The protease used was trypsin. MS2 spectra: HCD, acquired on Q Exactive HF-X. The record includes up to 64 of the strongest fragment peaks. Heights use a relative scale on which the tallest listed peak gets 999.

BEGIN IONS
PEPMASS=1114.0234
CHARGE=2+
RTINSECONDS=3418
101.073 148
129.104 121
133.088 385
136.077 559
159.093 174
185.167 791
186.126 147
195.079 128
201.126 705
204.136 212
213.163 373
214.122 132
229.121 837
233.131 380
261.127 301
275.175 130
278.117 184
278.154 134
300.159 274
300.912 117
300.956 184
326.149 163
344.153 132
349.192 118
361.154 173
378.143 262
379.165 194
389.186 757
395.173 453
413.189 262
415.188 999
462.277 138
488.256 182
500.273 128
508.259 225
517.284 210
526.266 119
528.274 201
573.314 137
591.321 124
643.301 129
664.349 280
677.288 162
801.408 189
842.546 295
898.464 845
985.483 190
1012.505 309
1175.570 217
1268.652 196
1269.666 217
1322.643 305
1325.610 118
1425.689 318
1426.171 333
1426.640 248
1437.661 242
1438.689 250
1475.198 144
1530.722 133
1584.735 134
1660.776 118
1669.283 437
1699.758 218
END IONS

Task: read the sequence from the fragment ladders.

Precursor neutral mass is 2226.032 Da (m/z 1114.0234, charge state 2+).

y ladder, read from the C-terminal end, beginning with water plus a proton (19.018):
y2 204.136: +185.118 = a gap that could be G + K
y3 275.175: +71.039 = A
y5 517.284: +242.109 = a gap that could be E + L/I, or N + Q
y6 664.349: +147.065 = F
y7 801.408: +137.059 = H
y8 898.464: +97.056 = P
y9 1012.505: +114.041 = N
y10 1175.570: +163.065 = Y
y11 1322.643: +147.073 = F
y12 1437.661: +115.018 = D
y13 1584.735: +147.074 = F
y14 1699.758: +115.023 = D
Whole peptide (MH+) minus the last y ion: 527.28 = a gap (residues unknown)

b ions, from the N-terminus, starting at a proton (1.007):
b2 229.121: +228.114 = a gap that could be D + L/I, or E + V
b3 300.159: +71.038 = A
b4 415.188: +115.029 = D
b5 528.274: +113.086 = L/I
b6 643.301: +115.027 = D
b? 1426.640: +783.339 = a gap (residues unknown)

From these steps alone: [228.114 Da]ADLDFDFYNPHF[242.109 Da]A[185.118 Da]. Leu and Ile weigh the same, so both are written L.

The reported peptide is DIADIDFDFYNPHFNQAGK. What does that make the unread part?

- DI: calculated 228.111, observed 228.114
- NQ: calculated 242.102, observed 242.109
- GK: calculated 185.116, observed 185.118
Its calculated mass is 2226.002 Da, and the precursor gives 2226.032.

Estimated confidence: 0.99
Fragment ions: Imm-Q = 101.073, y1-18 = 129.104, Imm-Y = 136.077, y2-18 = 186.126, a2 = 201.126, y2 = 204.136, b2 = 229.121, y3 = 275.175, YN internal = 278.117, b3 = 300.159, b4 = 415.188, y5 = 517.284, b5 = 528.274, b6 = 643.301, y6 = 664.349, y7 = 801.408, y8 = 898.464, y9 = 1012.505, y10 = 1175.570, y11 = 1322.643, b12 = 1426.640, y12 = 1437.661, y13 = 1584.735, y14 = 1699.758